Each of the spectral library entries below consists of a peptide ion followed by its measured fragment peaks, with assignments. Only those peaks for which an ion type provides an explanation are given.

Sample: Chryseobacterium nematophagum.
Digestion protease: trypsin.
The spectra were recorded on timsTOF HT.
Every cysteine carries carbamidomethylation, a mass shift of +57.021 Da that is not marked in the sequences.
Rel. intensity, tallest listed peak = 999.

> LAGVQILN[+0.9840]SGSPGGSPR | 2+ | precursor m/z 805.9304
313.221 53 a4
341.217 77 b4
469.277 130 b5
554.363 42 a6
570.297 327 y6
582.367 220 b6
667.452 52 a7
685.358 46 y14++
695.439 49 b7
704.872 90 y15-H2O++
714.352 136 y8
801.385 233 y9
810.471 112 b8
916.414 570 y10
1029.498 301 y11
1041.550 47 b11
1142.582 205 y12
1252.623 146 y13-H2O
1270.626 159 y13
1610.853 999 parent
Confidence: confident, 99%

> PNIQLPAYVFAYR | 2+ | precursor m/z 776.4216
297.190 16 a3
325.187 101 b3
355.236 18 IQL internal
356.193 12 NIQ internal
409.220 23 y3
425.247 26 a4
435.228 17 b4-H2O
436.220 50 b4-NH3
453.246 211 b4
538.334 75 a5
549.300 96 b5-NH3
556.289 46 y4
566.329 293 b5
655.354 58 y5
670.871 25 y11++
818.416 44 y6
889.451 29 y7
969.478 13 y8-NH3
986.510 999 y8
996.555 17 b9
1099.597 219 y9
1210.623 21 y10-NH3
1227.648 136 y10
1340.731 59 y11
1551.839 514 parent
Confidence: confident, 99%

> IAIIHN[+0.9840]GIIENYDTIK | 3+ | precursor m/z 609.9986
361.246 118 y3
377.197 70 y6++
476.273 68 y4
498.256 100 y8++
498.757 116 y8++ isotope
639.329 294 y5
640.817 73 y11++
720.407 251 b7
753.372 319 y6
765.884 182 y13++
805.492 135 a8
833.492 967 b8
864.401 166 y7-H2O
882.426 844 y7
946.569 251 b9
995.506 137 y8
1075.614 100 b10
1417.692 474 y12
1530.792 175 y13
1643.863 999 y14
1697.894 291 y15-NH3
1714.903 944 y15
Confidence: probable, 95%